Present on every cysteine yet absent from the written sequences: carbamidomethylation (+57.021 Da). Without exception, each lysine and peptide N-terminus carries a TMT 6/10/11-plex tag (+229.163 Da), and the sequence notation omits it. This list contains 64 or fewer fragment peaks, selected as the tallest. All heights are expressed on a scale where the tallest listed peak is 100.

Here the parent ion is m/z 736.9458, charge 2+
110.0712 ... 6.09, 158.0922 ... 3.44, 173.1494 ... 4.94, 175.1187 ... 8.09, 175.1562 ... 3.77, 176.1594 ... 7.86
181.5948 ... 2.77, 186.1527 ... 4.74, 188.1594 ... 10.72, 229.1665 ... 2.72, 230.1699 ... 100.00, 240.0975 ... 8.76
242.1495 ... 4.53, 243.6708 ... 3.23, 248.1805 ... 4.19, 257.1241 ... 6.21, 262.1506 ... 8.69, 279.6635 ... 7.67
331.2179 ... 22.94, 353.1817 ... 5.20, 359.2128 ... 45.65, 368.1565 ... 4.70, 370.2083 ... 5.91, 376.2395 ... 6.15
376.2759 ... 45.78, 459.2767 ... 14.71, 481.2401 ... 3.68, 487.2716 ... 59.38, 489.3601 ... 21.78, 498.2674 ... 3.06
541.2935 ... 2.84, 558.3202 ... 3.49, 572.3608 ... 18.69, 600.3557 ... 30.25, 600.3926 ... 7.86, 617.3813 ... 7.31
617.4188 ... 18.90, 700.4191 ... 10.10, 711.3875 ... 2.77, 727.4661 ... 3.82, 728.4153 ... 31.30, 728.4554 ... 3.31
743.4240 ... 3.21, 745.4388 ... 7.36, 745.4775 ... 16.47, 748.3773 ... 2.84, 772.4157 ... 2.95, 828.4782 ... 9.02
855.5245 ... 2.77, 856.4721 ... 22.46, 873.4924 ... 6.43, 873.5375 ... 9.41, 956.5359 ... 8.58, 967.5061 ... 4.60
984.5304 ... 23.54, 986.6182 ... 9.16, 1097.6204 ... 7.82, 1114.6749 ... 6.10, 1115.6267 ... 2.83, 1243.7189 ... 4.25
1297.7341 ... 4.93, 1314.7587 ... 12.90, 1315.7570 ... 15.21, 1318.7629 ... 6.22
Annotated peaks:
  230.17 cleaved tag
  242.15 QL internal
  257.12 QQ internal
  331.22 a1
  359.21 b1
  370.21 QLQ internal
  376.28 y1
  459.28 a2
  487.27 b2
  489.36 y2
  498.27 QLQQ internal
  572.36 a3
  600.36 b3
  600.39 y3-NH3
  617.42 y3
  700.42 a4
  711.39 b4-NH3
  727.47 y4-H2O
  728.42 b4
  728.46 y4-NH3
  745.48 y4
  828.48 a5
  856.47 b5
  873.54 y5
  956.54 a6
  967.51 b6-NH3
  984.53 b6
  986.62 y6
  1097.62 b7
  1114.67 y7
Interpretation: EQLQQQLK (99%)
PTMs: only the fixed ones
Calculated mass: 1471.8764 Da
Precursor error: +0.4 ppm
Matched intensity: 75%
Bond coverage: 7 of 7
Order taken from the database: none

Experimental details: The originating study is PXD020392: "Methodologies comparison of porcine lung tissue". Organism of origin: Sus scrofa domesticus. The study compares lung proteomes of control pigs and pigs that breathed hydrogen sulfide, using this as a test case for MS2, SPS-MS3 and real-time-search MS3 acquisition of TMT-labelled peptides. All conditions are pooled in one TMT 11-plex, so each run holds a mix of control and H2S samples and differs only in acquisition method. Recorded for this sample: material: lung tissue; tmt mix: control and hydrogen sulfide inhalation lung samples; fraction: fraction 4. The digest was prepared with trypsin. Note that the data were acquired on Orbitrap Fusion Lumos with HCD fragmentation.